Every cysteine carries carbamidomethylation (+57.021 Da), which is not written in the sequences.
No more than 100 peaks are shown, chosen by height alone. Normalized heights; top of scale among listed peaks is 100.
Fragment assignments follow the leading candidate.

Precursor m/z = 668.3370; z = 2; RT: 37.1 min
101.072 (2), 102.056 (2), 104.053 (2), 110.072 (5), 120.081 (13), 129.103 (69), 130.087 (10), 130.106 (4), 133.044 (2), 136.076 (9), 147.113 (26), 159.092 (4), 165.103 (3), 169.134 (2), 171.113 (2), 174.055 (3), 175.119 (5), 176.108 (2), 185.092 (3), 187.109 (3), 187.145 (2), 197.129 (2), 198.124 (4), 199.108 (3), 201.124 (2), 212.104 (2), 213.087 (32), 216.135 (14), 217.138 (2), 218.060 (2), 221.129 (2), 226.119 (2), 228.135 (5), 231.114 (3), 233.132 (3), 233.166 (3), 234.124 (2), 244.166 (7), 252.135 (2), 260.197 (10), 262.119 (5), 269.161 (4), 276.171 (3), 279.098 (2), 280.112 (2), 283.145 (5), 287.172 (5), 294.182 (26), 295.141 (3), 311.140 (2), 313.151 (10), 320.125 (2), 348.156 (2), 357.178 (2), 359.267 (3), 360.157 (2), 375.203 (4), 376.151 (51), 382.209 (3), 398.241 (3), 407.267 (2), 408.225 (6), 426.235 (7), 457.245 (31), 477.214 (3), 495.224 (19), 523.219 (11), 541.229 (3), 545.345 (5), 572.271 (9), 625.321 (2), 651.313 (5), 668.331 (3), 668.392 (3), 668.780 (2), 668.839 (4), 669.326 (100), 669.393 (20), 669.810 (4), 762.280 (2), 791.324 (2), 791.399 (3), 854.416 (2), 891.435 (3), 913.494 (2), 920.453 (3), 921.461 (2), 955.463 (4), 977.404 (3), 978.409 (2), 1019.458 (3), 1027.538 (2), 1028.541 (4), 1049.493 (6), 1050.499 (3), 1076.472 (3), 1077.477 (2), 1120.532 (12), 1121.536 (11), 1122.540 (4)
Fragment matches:
m/z 147.113: y1 +K
m/z 260.197: y2 +I
m/z 359.267: y3 +V
m/z 545.345: y4 +W
m/z 920.453: y7 +EMD
m/z 1049.493: y8 +E
m/z 1120.532: y9 +A
m/z 216.135: b2 +SK
m/z 287.172: b3 +A
m/z 791.324: b7
m/z 977.404: b8 +W
m/z 1076.472: b9 +V
m/z 129.103: y1-H2O
m/z 130.087: y1-NH3
m/z 198.124: b2-H2O
m/z 199.108: b2-NH3
m/z 269.161: b3-H2O
m/z 668.331: prec++
m/z 102.056: imm(E)
m/z 104.053: imm(M)
m/z 159.092: imm(W)
m/z 130.106: y1-H2O iso1
m/z 217.138: b2 iso1
m/z 921.461: y7 iso1
m/z 978.409: b8 iso1
m/z 1050.499: y8 iso1
m/z 1077.477: b9 iso1
m/z 1121.536: y9 iso1
m/z 1122.540: y9 iso2
Sequence: SKAEEMDWVIK (99%)
Theoretical neutral mass: 1334.6540 Da
Precursor mass error: +4.0 ppm
Cleavages seen: 7 of 10
Protein: Heterogeneous nuclear ribonucleoprotein F-like isoform X1 (LOC116303941, A0A6P8IT77)
Location: 120-130
Measured neutral mass: 1334.659 Da

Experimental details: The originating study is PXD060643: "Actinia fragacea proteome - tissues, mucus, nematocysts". Sample source (organism): Actinia fragacea. Conditions of this sample: extract: SDT buffer protein extract, trypsin digest. The sample was digested using trypsin. How were the spectra acquired? On Q Exactive HF, using HCD.